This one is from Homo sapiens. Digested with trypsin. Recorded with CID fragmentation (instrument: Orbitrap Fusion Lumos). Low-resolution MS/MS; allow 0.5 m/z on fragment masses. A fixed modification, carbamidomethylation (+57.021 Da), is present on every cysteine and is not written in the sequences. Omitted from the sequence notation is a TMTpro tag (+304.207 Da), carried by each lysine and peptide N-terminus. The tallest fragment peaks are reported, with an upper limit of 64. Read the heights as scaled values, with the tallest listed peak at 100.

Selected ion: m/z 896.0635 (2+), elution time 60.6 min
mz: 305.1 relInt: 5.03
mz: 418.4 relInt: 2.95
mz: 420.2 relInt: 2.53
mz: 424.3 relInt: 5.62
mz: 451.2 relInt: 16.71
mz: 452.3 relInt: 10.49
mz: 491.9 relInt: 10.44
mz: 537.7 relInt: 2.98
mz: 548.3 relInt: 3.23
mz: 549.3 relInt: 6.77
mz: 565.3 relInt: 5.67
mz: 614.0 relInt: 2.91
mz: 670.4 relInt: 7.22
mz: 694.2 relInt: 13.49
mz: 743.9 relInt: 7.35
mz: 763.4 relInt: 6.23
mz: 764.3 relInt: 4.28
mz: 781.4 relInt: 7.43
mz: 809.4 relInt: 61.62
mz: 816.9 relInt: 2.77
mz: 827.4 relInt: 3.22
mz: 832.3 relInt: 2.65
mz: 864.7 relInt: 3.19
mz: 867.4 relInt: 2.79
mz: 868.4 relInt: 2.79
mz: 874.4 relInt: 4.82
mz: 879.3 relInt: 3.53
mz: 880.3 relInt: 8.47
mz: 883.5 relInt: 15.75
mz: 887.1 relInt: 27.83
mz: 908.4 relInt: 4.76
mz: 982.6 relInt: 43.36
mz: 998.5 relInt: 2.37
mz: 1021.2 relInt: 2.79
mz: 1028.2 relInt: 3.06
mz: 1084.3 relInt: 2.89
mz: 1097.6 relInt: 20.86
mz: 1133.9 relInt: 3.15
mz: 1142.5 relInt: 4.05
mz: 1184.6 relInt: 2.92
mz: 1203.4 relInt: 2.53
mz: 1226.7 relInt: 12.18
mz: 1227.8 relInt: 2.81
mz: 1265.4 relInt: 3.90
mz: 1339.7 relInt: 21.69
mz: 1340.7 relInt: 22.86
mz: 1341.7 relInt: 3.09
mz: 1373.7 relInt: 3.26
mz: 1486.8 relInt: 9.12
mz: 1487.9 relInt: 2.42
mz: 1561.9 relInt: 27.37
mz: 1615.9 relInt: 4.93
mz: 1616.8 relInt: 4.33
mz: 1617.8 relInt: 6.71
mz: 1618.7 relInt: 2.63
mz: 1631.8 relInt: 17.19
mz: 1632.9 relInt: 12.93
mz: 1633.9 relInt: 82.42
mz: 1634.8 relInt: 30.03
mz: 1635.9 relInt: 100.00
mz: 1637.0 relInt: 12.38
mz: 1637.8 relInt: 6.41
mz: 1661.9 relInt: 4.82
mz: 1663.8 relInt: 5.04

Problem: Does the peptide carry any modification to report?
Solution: No, none to report.

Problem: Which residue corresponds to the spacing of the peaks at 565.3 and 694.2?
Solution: The peaks are 128.9 apart, matching glutamate (E) with residue mass 129.0.

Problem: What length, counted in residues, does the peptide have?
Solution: The peptide is 7 residues long.

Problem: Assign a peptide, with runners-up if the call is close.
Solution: FLEDVKK (prob. 98%)

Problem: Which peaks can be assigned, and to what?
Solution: 451.2 -> y1; 883.5 -> y2; 982.6 -> y3; 1097.6 -> y4; 549.3 -> y4 2+; 1226.7 -> y5; 614.0 -> y5 2+; 1339.7 -> y6; 670.4 -> y6 2+; 565.3 -> b2; 694.2 -> b3; 809.4 -> b4; 908.4 -> b5; 1340.7 -> b6; 424.3 -> a1; 781.4 -> a4; 887.1 -> precursor-H2O 2+; 1227.8 -> y5 13C; 1341.7 -> b6 13C

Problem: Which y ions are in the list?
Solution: y1, y2, y3, y4, y5 and y6.

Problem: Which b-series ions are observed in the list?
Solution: b2, b3, b4, b5 and b6.

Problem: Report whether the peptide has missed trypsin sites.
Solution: Total missed: 1 (after K6).

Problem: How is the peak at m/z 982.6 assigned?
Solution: The identity of the m/z 982.6 peak is y3: the last 3 residues (VKK), charge 1+.